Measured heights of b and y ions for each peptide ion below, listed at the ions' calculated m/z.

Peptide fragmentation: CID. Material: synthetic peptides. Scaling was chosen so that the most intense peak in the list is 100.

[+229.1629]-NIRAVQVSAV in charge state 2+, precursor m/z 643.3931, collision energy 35
276.155 | 1 "y3";
344.213 | 3 "b1";
392.256 | 3 "b5(2+)";
456.285 | 25 "b6(2+)";
457.297 | 18 "b2";
471.790 | 3 "y9(2+)";
503.282 | 5 "y5";
505.819 | 28 "b7(2+)";
549.335 | 69 "b8(2+)";
584.854 | 100 "b9(2+)";
613.398 | 11 "b3";
684.435 | 3 "b4";
783.504 | 5 "b5";
829.489 | 3 "y8";
911.562 | 9 "b6";
942.573 | 5 "y9";
1010.631 | 12 "b7";
1097.663 | 6 "b8"

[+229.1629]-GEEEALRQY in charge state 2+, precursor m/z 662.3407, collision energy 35
287.192 | 4 "b1";
310.140 | 2 "y2";
390.206 | 1 "y6(2+)";
416.234 | 21 "b2";
466.241 | 5 "y3";
507.775 | 100 "b7(2+)";
545.277 | 33 "b3";
571.804 | 34 "b8(2+)";
579.325 | 8 "y4";
650.362 | 41 "y5";
674.319 | 47 "b4";
745.357 | 59 "b5";
779.405 | 26 "y6";
858.441 | 45 "b6";
908.447 | 23 "y7";
1014.542 | 4 "b7";
1037.490 | 5 "y8"

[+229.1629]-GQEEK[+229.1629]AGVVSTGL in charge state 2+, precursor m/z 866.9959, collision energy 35
415.250 | 3 "b2";
544.293 | 9 "b3";
551.319 | 11 "b6(2+)";
579.830 | 38 "b7(2+)";
629.364 | 79 "b8(2+)";
673.335 | 11 "b4";
678.898 | 100 "b9(2+)";
722.414 | 50 "b10(2+)";
723.904 | 1 "y12(2+)";
772.938 | 27 "b11(2+)";
801.449 | 32 "b12(2+)";
1030.593 | 6 "b5";
1060.656 | 10 "y9";
1101.630 | 7 "b6";
1158.652 | 3 "b7";
1189.699 | 9 "y10";
1257.720 | 9 "b8";
1318.742 | 2 "y11";
1356.789 | 6 "b9";
1446.800 | 1 "y12"

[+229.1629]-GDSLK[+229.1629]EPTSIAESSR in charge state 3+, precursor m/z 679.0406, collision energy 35
262.151 | 2 "y2";
287.192 | 3 "b1";
331.677 | 2 "y6(2+)";
349.183 | 32 "y3";
402.219 | 52 "b2";
474.243 | 2 "y9(2+)";
478.226 | 2 "y4";
480.300 | 31 "b5(2+)";
489.251 | 8 "b3";
538.765 | 2 "y10(2+)";
544.821 | 94 "b6(2+)";
549.263 | 8 "y5";
593.348 | 7 "b7(2+)";
602.335 | 13 "b4";
643.871 | 16 "b8(2+)";
662.347 | 13 "y6";
687.387 | 18 "b9(2+)";
717.393 | 11 "y11(2+)";
743.930 | 17 "b10(2+)";
749.379 | 12 "y7";
773.936 | 10 "y12(2+)";
779.448 | 34 "b11(2+)";
817.452 | 100 "y13(2+)";
843.969 | 89 "b12(2+)";
850.427 | 4 "y8";
874.965 | 11 "y14(2+)";
887.485 | 14 "b13(2+)";
931.001 | 30 "b14(2+)";
947.479 | 57 "y9";
1076.522 | 7 "y10";
1088.635 | 4 "b6";
1286.736 | 1 "b8"

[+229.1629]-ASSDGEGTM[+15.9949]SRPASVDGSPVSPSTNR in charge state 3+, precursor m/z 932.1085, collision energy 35
301.207 | 2 "b1";
388.239 | 2 "b2";
475.271 | 2 "b3";
574.294 | 4 "y5";
590.298 | 40 "b4";
647.320 | 2 "b5";
661.326 | 4 "y6";
662.804 | 3 "b11(2+)";
735.863 | 1 "y15(2+)";
746.849 | 2 "b13(2+)";
776.362 | 13 "b6";
813.913 | 1 "y16(2+)";
833.384 | 2 "b7";
839.899 | 3 "b15(2+)";
857.448 | 11 "y8";
897.412 | 100 "b16(2+)";
925.923 | 1 "b17(2+)";
944.480 | 1 "y9";
969.439 | 4 "b18(2+)";
1001.501 | 95 "y10";
1009.982 | 14 "y20(2+)";
1017.965 | 2 "b19(2+)";
1067.500 | 5 "b20(2+)";
1081.467 | 1 "b9";
1103.014 | 48 "y22(2+)";
1111.016 | 2 "b21(2+)";
1116.528 | 4 "y11";
1160.527 | 1 "y23(2+)";
1204.043 | 7 "y24(2+)";
1215.596 | 5 "y12";
1247.559 | 6 "y25(2+)";
1302.628 | 2 "y13";
1310.603 | 6 "b25(2+)";
1470.718 | 8 "y15"

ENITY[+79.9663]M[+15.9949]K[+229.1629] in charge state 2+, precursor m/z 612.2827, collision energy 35
244.093 | 4 "b2";
357.177 | 21 "b3";
376.276 | 26 "y1";
434.198 | 100 "y4(2+)";
458.225 | 4 "b4";
490.740 | 34 "y5(2+)";
523.311 | 76 "y2";
547.761 | 20 "y6(2+)";
701.254 | 5 "b5";
766.341 | 35 "y3";
848.290 | 5 "b6";
867.388 | 34 "y4";
980.473 | 4 "y5"